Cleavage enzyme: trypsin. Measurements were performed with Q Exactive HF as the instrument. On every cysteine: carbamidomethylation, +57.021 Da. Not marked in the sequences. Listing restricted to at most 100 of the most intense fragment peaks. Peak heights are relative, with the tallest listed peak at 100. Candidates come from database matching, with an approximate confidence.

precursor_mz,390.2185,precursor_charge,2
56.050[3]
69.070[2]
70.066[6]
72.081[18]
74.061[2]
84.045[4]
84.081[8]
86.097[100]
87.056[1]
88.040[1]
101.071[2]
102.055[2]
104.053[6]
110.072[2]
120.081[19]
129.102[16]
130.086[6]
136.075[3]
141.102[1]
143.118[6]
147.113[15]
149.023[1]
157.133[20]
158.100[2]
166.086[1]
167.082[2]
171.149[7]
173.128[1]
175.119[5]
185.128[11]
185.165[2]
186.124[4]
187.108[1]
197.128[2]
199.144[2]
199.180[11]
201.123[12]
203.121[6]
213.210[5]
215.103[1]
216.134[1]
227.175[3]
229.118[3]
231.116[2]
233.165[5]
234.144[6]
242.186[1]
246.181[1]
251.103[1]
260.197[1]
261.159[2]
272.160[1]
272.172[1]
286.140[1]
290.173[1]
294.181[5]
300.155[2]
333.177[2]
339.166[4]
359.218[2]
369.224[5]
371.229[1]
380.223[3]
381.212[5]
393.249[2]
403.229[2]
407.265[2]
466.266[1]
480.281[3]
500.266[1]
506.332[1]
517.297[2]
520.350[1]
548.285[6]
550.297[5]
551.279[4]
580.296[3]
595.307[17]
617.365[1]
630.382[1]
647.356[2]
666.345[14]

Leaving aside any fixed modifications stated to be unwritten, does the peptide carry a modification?
No, nothing to report.

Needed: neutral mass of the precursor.
It comes to 778.422 Da, via (m/z − 1.00728) × 2.

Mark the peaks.
147.113 [y1] | 234.144 [y2] | 381.212 [y3] | 480.281 [y4] | 595.307 [y5] | 666.345 [y6] | 185.128 [b2] | 300.155 [b3] | 129.102 [y1-H2O] | 130.086 [y1-NH3] | 216.134 [y2-H2O] | 157.133 [a2] | 272.160 [a3] | 187.108 [internal DV-CO] | 215.103 [internal DV] | 286.140 [internal ADV] | 72.081 [immonium V] | 84.081 [immonium K-NH3] | 86.097 [immonium L/I] | 88.040 [immonium D] | 120.081 [immonium F]

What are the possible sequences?
LADVFSK
Confidence: very strong, 99%

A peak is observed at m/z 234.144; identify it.
The annotation at m/z 234.144 is y2, which stands for the last 2 residues (SK), charge 1+.

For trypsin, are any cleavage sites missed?
No missed cleavages.

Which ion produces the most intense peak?
The peak at m/z 86.097 is the ion immonium L/I, which here means the immonium ion of leucine or isoleucine.

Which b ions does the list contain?
b2 and b3.